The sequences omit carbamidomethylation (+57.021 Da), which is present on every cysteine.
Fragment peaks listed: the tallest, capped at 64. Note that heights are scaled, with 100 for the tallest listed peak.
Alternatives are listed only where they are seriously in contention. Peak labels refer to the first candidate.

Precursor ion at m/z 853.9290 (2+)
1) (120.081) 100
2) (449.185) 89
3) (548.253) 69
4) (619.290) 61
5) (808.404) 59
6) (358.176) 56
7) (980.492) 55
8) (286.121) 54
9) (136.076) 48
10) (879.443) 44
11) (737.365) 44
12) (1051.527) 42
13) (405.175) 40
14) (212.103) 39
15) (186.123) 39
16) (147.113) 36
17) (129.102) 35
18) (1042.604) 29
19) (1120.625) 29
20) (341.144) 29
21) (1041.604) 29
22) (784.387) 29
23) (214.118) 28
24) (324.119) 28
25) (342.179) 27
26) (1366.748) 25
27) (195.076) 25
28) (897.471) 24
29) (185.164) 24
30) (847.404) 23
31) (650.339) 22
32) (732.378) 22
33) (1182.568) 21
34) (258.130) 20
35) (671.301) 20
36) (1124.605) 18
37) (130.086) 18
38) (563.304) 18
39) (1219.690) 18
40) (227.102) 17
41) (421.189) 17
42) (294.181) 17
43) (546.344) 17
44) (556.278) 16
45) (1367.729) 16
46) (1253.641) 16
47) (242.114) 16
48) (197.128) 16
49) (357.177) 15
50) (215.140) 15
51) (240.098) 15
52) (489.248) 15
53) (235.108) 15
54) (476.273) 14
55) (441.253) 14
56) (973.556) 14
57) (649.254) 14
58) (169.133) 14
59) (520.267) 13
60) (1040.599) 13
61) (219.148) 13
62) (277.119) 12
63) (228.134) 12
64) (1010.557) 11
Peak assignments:
* 120.081 = imm F
* 129.102 = y1-H2O
* 130.086 = y1-NH3
* 147.113 = y1
* 195.076 = b2-NH3
* 212.103 = b2
* 294.181 = y2
* 324.119 = b3-NH3
* 341.144 = b3
* 357.177 = internal LQ(+0.98)N
* 441.253 = y3
* 556.278 = y4
* 671.301 = y5
* 784.387 = y6
* 897.471 = y7
* 1010.557 = y8
* 1124.605 = y9
* 1253.641 = y10
Peptide: NPELQ(+0.98)NLLLDDFFK
Probability: 95%
Alternatives: none in contention
Chemical formula: C79H119N17O25; Precursor error: -7.5 ppm; Bond coverage: 12 of 13; Taxon: Mus musculus; Stretches of unproven order: N1-P2

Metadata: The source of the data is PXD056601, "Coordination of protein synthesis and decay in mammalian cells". The sample originates from Mus musculus. Digest: trypsin. The instrument was Orbitrap Exploris 480, and the fragmentation method was HCD.